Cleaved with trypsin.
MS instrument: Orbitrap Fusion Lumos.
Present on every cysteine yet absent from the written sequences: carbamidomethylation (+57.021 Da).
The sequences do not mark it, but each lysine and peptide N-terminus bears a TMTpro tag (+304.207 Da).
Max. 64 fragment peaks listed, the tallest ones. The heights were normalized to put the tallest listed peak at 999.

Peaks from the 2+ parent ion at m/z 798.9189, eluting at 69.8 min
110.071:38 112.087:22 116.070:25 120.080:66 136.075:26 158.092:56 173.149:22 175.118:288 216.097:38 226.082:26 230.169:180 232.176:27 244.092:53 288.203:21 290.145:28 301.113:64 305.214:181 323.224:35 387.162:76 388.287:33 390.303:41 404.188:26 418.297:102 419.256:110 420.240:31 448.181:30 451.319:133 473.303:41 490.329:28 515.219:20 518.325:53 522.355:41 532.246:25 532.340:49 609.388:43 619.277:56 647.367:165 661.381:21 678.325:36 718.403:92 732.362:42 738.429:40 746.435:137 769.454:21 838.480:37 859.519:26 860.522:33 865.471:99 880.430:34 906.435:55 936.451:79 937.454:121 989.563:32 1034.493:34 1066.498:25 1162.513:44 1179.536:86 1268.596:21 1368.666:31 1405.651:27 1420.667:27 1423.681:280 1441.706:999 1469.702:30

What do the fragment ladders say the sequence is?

The precursor ion at m/z 798.9189 carries charge 2+, so its neutral mass is 1595.823 Da.

We read the y series from the C-terminus, starting from water plus a proton (19.018):
y1 175.118: +156.100 = R
y2 290.145: +115.027 = D
y3 404.188: +114.043 = N
y4 532.246: +128.058 = Q
y5 619.277: +87.031 = S
y6 732.362: +113.085 = L/I
y8 936.451: +204.089 = possibly F + G (order not shown)
y10 1179.536: +243.085 = possibly D + Q, or E + N, or G + W (order not shown)
From the final y ion to the whole peptide (MH+): 417.29 = L/I with the terminal +304.21

b series | from N-terminus | start H+ (1.007):
b1 418.297: +417.290 = L/I with the terminal +304.21
b2 532.340: +114.043 = N
b3 661.381: +129.041 = E
b4 718.403: +57.022 = G
b5 865.471: +147.068 = F

So the match is LNEGFISQNDR, and its mass works out to 1595.823 Da. The masses do not tell L from I, so that choice is not read from the ladders.

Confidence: 99%
Fragment ions: 112.087 -> imm R-NH3, 120.080 -> imm F, 158.092 -> y1-NH3, 175.118 -> y1, 290.145 -> y2, 301.113 -> internal NEG, 305.214 -> whole tag, 387.162 -> y3-NH3, 390.303 -> a1, 404.188 -> y3, 418.297 -> b1, 448.181 -> internal NEGF, 515.219 -> y4-NH3, 532.246 -> y4, 532.340 -> b2, 619.277 -> y5, 661.381 -> b3, 718.403 -> b4, 732.362 -> y6, 865.471 -> b5, 936.451 -> y8, 1162.513 -> y10-NH3, 1179.536 -> y10
Another precursor seems to contribute: NVEVIESAK (2+, m/z 798.98): 451.319 -> y1, 518.325 -> b2, 522.355 -> y2, 609.388 -> y3, 647.367 -> b3, 738.429 -> y4, 746.435 -> b4, 859.519 -> b5